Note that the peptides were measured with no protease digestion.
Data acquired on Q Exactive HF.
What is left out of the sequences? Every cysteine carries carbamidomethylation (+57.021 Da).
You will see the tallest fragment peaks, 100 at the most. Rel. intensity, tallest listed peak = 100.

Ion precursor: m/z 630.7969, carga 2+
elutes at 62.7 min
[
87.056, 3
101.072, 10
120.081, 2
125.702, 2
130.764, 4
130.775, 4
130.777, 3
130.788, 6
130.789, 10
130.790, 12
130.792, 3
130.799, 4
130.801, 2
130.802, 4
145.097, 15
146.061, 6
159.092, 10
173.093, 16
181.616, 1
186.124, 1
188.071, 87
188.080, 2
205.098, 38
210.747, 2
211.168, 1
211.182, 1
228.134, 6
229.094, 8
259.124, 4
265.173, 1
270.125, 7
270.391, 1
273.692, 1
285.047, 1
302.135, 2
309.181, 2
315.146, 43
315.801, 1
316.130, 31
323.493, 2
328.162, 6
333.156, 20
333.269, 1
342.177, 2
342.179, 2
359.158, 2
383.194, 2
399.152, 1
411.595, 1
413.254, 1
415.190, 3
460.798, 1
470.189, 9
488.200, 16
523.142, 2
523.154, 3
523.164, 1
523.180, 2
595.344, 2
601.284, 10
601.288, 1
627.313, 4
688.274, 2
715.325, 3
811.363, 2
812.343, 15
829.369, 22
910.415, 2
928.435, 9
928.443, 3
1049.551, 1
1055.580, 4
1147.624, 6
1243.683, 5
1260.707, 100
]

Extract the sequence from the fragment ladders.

The precursor ion (m/z 630.7969, charge 2+) has a neutral mass of 1259.579 Da.

b series | from N-terminus | start H+ (1.007):
b2 173.093: +172.086 = a gap (could be A + T, in either order)
b3 302.135: +129.042 = E
b4 359.158: +57.023 = G
b5 488.200: +129.042 = E
b6 601.284: +113.084 = L/I
b7 715.325: +114.041 = N
b8 829.369: +114.044 = N
b9 928.435: +99.066 = V
How far from the last b ion to MH+ minus water? 314.14 = a gap (could be Q + W, in either order)

These singly charged ions give only part of the sequence: <172.086>EGELNNV<314.14>. Leu and Ile weigh the same, so both are written L.

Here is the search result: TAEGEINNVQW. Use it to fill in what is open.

- TA: calculated 172.085, observed 172.086
- QW: calculated 314.138, observed 314.14
The whole peptide comes to 1259.578 Da, against 1259.579 measured.

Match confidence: firm, 99%
Annotated peaks: immonium N 87.056, immonium Q 101.072, a2 145.097, immonium W 159.092, b2 173.093, y1 205.098, b3 302.135, y2-18 315.146, y2-17 316.130, internal NNV 328.162, y2 333.156, internal INN 342.179, b4 359.158, b5-18 470.189, b5 488.200, b6 601.284, b7 715.325, b8-18 811.363, b8-17 812.343, b8 829.369, b9 928.435